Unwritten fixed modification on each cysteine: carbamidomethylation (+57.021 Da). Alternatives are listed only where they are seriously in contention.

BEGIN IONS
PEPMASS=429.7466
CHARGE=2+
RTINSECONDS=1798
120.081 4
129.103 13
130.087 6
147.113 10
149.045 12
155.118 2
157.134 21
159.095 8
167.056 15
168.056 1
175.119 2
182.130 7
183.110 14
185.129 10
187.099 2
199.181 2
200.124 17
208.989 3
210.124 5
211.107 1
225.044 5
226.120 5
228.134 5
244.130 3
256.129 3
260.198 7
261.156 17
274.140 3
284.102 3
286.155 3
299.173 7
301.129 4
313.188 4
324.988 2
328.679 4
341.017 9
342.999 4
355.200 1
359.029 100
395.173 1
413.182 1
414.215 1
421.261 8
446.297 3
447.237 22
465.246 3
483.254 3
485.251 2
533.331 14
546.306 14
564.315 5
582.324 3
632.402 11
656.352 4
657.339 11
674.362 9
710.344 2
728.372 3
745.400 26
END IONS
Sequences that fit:
- IAQVWNK: 99%
PTMs: none; Elemental formula: C40H63N11O10; Error: +3.2 ppm; Intensity explained: 38%; Bond coverage: 6 of 6; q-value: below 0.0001; Protein match: thioredoxin-dependent peroxiredoxin (bcp, Q57DI7); Taxon: Brucella abortus
Ions assigned: 745.400 is y6; 447.237 is y3; 157.134 is a2; 261.156 is y2; 546.306 is y4; 129.103 is y1-H2O; 657.339 is y5-NH3; 185.129 is b2; 147.113 is y1; 674.362 is y5; 159.095 is immonium W; 299.173 is int AQV; 130.087 is y1-NH3; 313.188 is b3; 244.130 is y2-NH3; 728.372 is y6-NH3; 485.251 is int AQVW; 414.215 is int QVW

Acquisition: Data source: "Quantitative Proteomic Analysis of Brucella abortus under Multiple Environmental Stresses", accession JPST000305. Sample from Brucella abortus. Sample details: strain: 104-M; material: cells. Proteins were cut into peptides with trypsin. Which instrument? Q Exactive.